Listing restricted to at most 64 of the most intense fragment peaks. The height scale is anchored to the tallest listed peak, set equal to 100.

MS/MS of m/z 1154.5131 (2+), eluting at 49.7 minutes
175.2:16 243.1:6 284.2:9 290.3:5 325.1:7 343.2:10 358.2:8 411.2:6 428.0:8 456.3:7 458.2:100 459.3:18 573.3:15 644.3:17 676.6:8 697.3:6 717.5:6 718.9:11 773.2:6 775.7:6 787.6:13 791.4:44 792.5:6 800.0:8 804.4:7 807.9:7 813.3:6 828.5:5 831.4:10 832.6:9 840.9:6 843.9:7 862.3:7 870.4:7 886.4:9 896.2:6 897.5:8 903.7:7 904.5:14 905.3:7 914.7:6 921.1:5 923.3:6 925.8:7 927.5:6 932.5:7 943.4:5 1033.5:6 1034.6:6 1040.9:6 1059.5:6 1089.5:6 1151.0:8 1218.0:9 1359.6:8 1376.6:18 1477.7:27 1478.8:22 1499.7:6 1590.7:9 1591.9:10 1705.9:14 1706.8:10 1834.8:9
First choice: GDSTLEDLTDNNEIFADPADR
Probability correct: 99%
Other candidates: none found
PTMs: none | Theoretical neutral mass: 2307.0139 Da | Bond coverage: 13 of 20 | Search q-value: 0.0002 | Species: Nitratidesulfovibrio vulgaris | Precursor neutral mass: 2307.012 Da
Identified fragments:
* 175.2 = y1
* 290.3 = y2
* 458.2 = y4
* 573.3 = y5
* 644.3 = y6
* 791.4 = y7
* 904.5 = y8
* 1033.5 = y9
* 1376.6 = y12
* 1477.7 = y13
* 1590.7 = y14
* 1705.9 = y15
* 1834.8 = y16
* 831.4 = b8
* 932.5 = b9
* 886.4 = y8-H2O
* 1359.6 = y12-NH3
* 1059.5 = y19-H2O(2+)
* 243.1 = b3-NH3
* 456.3 = b5-H2O
* 813.3 = b8-H2O
* 1499.7 = b14-H2O
* 343.2 = b4-H2O or y3-H2O
* 459.3 = y4+i
* 792.5 = y7+i
* 905.3 = y8+i
* 1478.8 = y13+i
* 1591.9 = y14+i
* 1706.8 = y15+i

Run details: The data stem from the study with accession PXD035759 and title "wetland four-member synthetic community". Recorded for this sample: organism: Ruminiclostridium cellulolyticum + Desulfovibrio vulgaris + Methanospirillum hungatei + Methanosaeta concilii; strain: H10 + Hildenborough + JF-1 + GP6; material: cells (quad-culture cell pellet); medium: modified VM medium with 10 g/L cellulose. Enzyme used for proteolysis: trypsin. The instrument was LTQ Orbitrap Elite, and the fragmentation method was HCD. Fragment tolerance: 0.5 m/z.